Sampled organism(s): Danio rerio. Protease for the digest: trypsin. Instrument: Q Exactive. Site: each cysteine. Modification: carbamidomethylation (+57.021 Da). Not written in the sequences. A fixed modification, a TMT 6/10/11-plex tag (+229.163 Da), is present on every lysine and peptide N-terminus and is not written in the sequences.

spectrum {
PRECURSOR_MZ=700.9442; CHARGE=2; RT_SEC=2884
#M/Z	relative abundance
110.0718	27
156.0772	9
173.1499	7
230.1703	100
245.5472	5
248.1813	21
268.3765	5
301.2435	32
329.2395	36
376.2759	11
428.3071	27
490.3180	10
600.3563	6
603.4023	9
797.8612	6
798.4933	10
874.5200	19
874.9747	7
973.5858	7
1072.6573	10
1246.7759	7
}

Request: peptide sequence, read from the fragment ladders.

Since the precursor at m/z 700.9442 has charge 2+, its neutral mass is 1399.874 Da.

Starting from water plus a proton (19.018), the y series reads from the C-terminus:
y1 376.2759: +357.2581 = K(+229.16)
y2 490.3180: +114.0421 = N
y3 603.4023: +113.0843 = L/I
y? 874.5200: +271.1177 = perhaps D + R (order unknown)
y? 973.5858: +99.0658 = V
y? 1072.6573: +99.0715 = V
How far from the last y ion to MH+? 328.22 = V with the terminal +229.16

Stepping through the b ions from the N-terminus, beginning from a proton (1.007):
b1 329.2395: +328.2322 = V with the terminal +229.16
b2 428.3071: +99.0676 = V
b? 798.4933: +370.1862 = a stretch of undetermined residues
Whole peptide (MH+, less water) minus the last b ion: 584.38 = a stretch of undetermined residues

Reading, N- to C-terminus: VVV[271.1177]LNK (unresolved stretches are given as masses). Mass does not tell L from I, so L stands for either.

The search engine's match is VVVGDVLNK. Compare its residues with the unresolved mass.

271.1177 Da is GDV, whose residues add up to 271.117.
Calculated mass 1399.880 Da; observed 1399.874 Da.

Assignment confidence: almost certain
Annotation: whole tag 230.1703 | a1 301.2435 | b1 329.2395 | y1 376.2759 | b2 428.3071 | y2 490.3180 | y3 603.4023 | b6 798.4933 | y6 874.5200 | y7 973.5858 | y8 1072.6573